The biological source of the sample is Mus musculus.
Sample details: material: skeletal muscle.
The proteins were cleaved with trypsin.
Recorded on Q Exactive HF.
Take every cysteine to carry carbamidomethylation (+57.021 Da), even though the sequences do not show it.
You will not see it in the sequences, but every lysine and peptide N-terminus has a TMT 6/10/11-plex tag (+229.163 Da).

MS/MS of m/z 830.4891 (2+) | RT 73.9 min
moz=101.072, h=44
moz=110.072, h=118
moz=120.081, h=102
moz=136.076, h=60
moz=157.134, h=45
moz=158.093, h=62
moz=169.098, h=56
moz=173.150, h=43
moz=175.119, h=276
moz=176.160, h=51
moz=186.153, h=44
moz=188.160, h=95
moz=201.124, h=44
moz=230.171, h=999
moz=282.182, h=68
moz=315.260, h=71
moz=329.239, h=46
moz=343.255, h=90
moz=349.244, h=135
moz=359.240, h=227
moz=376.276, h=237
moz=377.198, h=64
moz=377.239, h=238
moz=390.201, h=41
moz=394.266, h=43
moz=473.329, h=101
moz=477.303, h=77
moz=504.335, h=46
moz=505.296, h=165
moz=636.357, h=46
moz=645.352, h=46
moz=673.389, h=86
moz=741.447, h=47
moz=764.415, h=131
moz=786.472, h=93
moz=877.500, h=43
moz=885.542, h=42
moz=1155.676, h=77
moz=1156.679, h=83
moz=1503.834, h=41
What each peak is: 175.12 is y1 | 359.24 is y3 | 1155.68 is y11 | 377.24 is b1 | 505.30 is b2 | 673.39 is b4 | 786.47 is b5 | 885.54 is b6 | 158.09 is y1-17 | 349.24 is a1 | 477.30 is a2 | 282.18 is internal PAL | 101.07 is immonium Q | 120.08 is immonium F | 230.17 is intact tag | 1156.68 is y11 M+1
Assignment: FQPALVTTVDALR 99%
Modified residues: only the fixed ones; Molecular formula: C73[13C]4H127N18[15N]O21; Calculated monoisotopic mass: 1658.9558 Da; Matched intensity: 63%; Backbone bonds with an ion: 7 of 12; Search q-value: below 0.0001; Precursor neutral mass: 1658.964 Da; Order not fixed by the main ion series: P3-A4, T7-D10, A11-L12